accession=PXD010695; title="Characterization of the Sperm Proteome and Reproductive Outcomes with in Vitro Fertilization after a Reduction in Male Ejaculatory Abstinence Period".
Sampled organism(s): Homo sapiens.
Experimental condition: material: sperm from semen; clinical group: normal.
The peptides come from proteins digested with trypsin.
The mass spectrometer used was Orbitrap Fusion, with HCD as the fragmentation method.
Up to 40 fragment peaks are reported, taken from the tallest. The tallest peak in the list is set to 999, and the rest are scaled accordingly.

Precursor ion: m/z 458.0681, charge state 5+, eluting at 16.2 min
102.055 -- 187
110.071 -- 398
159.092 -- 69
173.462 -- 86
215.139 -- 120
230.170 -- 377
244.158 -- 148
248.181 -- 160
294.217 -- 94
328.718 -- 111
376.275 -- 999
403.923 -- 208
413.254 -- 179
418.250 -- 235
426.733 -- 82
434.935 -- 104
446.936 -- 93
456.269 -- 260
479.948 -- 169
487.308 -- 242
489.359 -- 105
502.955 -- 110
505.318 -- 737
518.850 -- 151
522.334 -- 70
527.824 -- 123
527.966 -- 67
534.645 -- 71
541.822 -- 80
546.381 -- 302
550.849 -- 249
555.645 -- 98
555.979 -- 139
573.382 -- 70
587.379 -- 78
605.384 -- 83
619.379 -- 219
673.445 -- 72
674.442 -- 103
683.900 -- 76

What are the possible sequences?
[TMT6plex]-K[TMT6plex]PM[Oxidation]VLGHEASGTVEK[TMT6plex] (99%)

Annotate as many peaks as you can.
102.055: imm(E) | 110.071: imm(H) | 230.170: whole tag | 244.158: y2-H2O++ | 294.217: b1++ | 376.275: y1 | 413.254: b7+++ | 456.269: b8+++ | 479.948: b9+++ | 487.308: y2-H2O | 505.318: y2 | 522.334: b5++ | 527.966: b11+++ | 550.849: b6++ | 619.379: b7++ | 683.900: b8++

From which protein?
Sorbitol dehydrogenase (SORD, Q00796), residues 64 to 78.

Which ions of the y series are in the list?
y1 and y2.

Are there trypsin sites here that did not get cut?
The peptide contains none.